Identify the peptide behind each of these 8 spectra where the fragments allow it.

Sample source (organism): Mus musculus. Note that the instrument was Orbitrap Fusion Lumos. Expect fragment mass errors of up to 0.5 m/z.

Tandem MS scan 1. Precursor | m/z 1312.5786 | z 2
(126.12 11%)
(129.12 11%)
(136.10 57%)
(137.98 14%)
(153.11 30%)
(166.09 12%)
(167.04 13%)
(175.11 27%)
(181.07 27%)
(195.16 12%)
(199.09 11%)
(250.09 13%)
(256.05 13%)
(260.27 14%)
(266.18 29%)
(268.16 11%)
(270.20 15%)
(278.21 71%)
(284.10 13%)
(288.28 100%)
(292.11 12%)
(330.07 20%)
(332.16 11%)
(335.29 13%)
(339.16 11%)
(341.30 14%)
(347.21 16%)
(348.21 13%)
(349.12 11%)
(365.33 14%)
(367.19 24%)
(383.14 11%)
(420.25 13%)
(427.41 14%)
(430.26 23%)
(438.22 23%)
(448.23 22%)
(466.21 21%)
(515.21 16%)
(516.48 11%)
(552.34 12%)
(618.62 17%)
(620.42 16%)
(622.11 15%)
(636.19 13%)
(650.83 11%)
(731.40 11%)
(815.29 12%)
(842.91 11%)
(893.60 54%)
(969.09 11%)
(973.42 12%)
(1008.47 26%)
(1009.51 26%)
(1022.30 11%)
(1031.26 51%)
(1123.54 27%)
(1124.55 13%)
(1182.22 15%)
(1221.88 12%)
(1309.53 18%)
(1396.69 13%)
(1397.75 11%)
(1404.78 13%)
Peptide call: TPPST(+79.97)PPATANLSADDDFQNTDLR
Match probability: 75%
Could also be: TPPSTPPAT(+79.97)ANLSADDDFQNTDLR (confidence 15%)
Positional isomers that this scan does not fully resolve.
What each peak is (top candidate):
  175.11 y1
  181.07 b2-H2O
  199.09 b2
  268.16 a3
  270.20 y2-H2O
  278.21 b3-H2O
  288.28 y2
  365.33 b4-H2O
  383.14 b4
  466.21 b5-H3PO4
  731.40 b8-H3PO4
  893.60 y7
  1008.47 y8
  1031.26 y19++
  1123.54 y9
  1124.55 y9 iso1
  1309.53 y11
  1396.69 y12
  1397.75 y12 iso1

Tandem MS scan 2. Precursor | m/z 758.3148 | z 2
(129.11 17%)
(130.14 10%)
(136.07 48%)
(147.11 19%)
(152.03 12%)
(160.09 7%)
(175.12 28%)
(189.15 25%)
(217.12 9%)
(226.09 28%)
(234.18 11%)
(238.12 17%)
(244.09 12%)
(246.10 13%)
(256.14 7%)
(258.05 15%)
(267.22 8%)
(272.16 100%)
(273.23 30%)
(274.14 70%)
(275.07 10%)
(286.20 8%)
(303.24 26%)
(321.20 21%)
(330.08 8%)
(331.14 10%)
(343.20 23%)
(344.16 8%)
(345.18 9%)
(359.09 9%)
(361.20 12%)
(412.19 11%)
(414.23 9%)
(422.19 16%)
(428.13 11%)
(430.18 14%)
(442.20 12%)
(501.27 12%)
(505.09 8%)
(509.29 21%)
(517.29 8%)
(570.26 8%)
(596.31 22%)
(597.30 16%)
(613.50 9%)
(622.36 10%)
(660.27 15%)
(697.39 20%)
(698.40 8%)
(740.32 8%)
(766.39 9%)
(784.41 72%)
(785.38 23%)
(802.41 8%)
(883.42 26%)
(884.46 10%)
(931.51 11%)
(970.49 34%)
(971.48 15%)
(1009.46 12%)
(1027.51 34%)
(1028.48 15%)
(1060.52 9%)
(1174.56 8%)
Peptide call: SSS(+79.97)FGSVSTSSTSSK
Match probability: 90%
Error: +0.8 ppm
Bonds covered: 12 of 14
What each peak is:
  129.11 y1-H2O
  147.11 y1 or a2
  175.12 b2
  217.12 y2-NH3
  234.18 y2
  244.09 b3-H3PO4
  321.20 y3
  422.19 y4
  442.20 y9++
  509.29 y5
  596.31 y6
  622.36 y13-H3PO4++
  697.39 y7
  698.40 y7 iso1
  766.39 y8-H2O
  784.41 y8
  785.38 y8 iso1
  883.42 y9
  884.46 y9 iso1
  970.49 y10
  971.48 y10 iso1
  1009.46 y11-H2O
  1027.51 y11
  1028.48 y11 iso1
  1174.56 y12

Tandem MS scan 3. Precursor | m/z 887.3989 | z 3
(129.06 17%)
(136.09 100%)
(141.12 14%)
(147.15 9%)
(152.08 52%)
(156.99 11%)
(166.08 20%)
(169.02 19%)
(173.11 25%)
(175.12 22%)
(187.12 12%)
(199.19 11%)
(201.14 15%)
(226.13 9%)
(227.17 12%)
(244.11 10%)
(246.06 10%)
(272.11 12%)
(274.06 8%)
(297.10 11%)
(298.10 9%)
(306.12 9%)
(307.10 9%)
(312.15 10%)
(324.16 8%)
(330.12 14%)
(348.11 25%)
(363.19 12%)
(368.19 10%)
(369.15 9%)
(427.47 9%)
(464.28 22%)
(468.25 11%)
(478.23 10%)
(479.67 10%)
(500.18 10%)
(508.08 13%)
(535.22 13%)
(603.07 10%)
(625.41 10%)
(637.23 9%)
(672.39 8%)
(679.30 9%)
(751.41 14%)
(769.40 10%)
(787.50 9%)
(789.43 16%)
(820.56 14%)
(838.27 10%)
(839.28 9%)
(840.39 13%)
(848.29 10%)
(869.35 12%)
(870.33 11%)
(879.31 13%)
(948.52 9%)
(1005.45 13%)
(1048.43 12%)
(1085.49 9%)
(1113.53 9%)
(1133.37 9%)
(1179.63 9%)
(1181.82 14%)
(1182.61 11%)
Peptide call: SLPAVFRPGDSSVEDGQS(+79.97)SEATTSR
Match probability: 75%
Could also be: SLPAVFRPGDS(+79.97)SVEDGQSSEATTSR (confidence 10%); SLPAVFRPGDSS(+79.97)VEDGQSSEATTSR (confidence 5%); SLPAVFRPGDSSVEDGQSS(+79.97)EATTSR (confidence 5%)
Positional isomers that this scan does not fully resolve.
What each peak is (top candidate):
  173.11 a2
  175.12 y1
  201.14 b2
  244.11 y2-H2O
  363.19 y3
  464.28 y4
  468.25 b5
  535.22 y5
  625.41 y12-H3PO4++
  751.41 y7
  948.52 y9-H3PO4
  1005.45 y10-H3PO4

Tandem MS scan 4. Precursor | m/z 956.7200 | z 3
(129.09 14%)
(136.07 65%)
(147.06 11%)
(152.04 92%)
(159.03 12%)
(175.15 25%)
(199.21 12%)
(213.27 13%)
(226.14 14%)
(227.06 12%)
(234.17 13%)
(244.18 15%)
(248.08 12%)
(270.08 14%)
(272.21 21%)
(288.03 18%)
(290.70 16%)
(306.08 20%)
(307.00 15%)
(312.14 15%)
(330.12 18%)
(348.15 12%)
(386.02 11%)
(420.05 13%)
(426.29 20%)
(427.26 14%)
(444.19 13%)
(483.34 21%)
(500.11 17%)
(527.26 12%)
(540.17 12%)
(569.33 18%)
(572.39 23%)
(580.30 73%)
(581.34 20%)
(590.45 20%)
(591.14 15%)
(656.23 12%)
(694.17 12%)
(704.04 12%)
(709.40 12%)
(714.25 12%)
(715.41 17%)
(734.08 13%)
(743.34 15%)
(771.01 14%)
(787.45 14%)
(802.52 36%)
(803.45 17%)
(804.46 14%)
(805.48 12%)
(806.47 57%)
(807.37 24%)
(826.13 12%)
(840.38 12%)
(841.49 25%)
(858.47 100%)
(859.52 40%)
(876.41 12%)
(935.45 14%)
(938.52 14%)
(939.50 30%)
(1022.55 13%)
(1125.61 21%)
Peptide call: no peptide assigned

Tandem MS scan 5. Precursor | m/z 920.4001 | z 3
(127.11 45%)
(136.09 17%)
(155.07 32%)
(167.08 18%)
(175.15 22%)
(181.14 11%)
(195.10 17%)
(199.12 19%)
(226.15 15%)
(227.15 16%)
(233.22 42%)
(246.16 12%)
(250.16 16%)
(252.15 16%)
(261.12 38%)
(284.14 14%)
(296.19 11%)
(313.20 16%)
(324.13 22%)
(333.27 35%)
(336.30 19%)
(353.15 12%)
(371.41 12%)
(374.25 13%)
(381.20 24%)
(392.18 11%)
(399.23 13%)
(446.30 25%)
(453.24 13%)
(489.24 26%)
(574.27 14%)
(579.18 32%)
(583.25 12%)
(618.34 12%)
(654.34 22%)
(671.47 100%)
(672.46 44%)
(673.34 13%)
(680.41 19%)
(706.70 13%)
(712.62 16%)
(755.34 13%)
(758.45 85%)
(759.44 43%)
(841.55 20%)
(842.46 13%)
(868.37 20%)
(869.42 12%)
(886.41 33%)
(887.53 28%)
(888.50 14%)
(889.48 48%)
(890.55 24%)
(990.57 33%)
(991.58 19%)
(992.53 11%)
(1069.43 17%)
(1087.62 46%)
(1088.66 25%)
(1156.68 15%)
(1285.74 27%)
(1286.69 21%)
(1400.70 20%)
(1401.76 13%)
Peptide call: no peptide assigned

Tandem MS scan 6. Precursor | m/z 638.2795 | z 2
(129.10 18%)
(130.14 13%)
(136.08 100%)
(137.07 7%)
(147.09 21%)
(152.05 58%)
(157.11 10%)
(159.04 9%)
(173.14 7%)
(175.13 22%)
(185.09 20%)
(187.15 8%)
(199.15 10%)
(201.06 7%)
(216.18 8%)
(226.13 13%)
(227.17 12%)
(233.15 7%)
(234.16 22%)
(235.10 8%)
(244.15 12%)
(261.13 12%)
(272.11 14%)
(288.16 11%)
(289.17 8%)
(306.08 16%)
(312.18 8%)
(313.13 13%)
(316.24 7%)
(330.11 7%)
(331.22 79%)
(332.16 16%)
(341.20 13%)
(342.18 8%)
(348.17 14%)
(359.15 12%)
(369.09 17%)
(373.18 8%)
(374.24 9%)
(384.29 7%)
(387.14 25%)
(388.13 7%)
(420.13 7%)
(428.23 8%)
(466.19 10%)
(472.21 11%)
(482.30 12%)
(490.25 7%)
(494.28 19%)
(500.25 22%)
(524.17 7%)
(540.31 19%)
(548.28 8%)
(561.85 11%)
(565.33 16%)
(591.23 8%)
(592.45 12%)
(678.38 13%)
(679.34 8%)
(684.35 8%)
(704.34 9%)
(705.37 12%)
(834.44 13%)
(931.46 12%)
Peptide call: SDS(+79.97)DLIAYPSK
Match probability: 60%
Could also be: S(+79.97)DSDLIAYPSK (confidence 40%)
Positional isomers that this scan does not fully resolve.
What each peak is (top candidate):
  129.10 y1-H2O
  136.08 Y immonium
  147.09 y1
  175.13 a2
  185.09 b2-H2O
  216.18 y2-H2O
  234.16 y2
  272.11 b3-H3PO4
  331.22 y3
  387.14 b4-H3PO4
  388.13 b4-H3PO4 iso1
  494.28 y4
  500.25 b5-H3PO4
  548.28 y5-NH3
  565.33 y5
  678.38 y6
  684.35 b7-H3PO4

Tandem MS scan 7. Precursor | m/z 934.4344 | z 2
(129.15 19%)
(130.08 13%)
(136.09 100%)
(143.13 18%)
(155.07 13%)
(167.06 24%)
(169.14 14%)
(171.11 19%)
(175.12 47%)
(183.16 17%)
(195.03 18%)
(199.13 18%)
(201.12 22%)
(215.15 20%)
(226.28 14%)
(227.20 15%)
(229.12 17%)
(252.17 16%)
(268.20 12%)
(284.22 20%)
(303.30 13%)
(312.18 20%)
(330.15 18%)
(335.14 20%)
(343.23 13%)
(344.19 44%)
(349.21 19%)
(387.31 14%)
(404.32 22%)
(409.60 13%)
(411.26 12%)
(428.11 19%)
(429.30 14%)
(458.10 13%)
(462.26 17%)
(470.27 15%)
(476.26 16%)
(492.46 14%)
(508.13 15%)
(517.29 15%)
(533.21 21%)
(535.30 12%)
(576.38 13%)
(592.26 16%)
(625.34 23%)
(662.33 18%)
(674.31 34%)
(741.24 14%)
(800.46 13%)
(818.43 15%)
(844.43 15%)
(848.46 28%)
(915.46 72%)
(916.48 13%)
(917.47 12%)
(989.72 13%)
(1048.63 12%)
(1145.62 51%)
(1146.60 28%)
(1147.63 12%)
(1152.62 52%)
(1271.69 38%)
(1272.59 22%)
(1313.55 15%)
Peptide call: GLLSQGS(+79.97)PLSWEETQR
Match probability: 95%
Could also be: GLLS(+79.97)QGSPLSWEETQR (confidence 5%)
Positional isomers that this scan does not fully resolve.
Error: +1.6 ppm
Bonds covered: 10 of 15
What each peak is (top candidate):
  143.13 a2
  171.11 b2
  175.12 y1
  284.22 b3
  303.30 y2
  343.23 a4
  404.32 y3
  533.21 y4
  625.34 b7-H3PO4
  662.33 y5
  800.46 y14-H3PO4++
  848.46 y6
  915.46 b9-H2O
  1048.63 y8
  1145.62 y9
  1146.60 y9 iso1
  1271.69 y11-H3PO4
  1272.59 y11-H3PO4 iso1

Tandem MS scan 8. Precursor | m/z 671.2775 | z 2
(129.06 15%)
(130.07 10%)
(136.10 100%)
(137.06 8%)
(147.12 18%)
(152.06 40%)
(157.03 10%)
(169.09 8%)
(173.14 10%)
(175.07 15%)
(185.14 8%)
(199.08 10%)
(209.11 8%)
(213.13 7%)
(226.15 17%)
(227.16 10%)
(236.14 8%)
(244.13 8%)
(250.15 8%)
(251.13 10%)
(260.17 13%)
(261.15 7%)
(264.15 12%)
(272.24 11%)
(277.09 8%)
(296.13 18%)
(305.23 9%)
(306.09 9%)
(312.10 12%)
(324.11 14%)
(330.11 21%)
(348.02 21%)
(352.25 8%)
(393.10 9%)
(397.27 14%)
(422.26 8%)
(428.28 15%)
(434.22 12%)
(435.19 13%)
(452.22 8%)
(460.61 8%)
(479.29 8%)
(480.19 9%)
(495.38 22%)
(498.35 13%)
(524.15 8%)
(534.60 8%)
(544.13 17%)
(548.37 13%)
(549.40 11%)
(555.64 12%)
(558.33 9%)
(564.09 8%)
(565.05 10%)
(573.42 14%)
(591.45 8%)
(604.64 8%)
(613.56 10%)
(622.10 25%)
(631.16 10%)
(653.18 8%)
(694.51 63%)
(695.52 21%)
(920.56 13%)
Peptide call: SS(+79.97)S(+79.97)PEPVTHLK
Match probability: 75%
Could also be: S(+79.97)SS(+79.97)PEPVTHLK (confidence 20%)
Positional isomers that this scan does not fully resolve.
What each peak is (top candidate):
  147.12 y1
  157.03 b2-H3PO4
  260.17 y2
  324.11 b3-H3PO4
  397.27 y3
  422.26 b3
  498.35 y4
  694.51 y6
  695.52 y6 iso1
  920.56 y8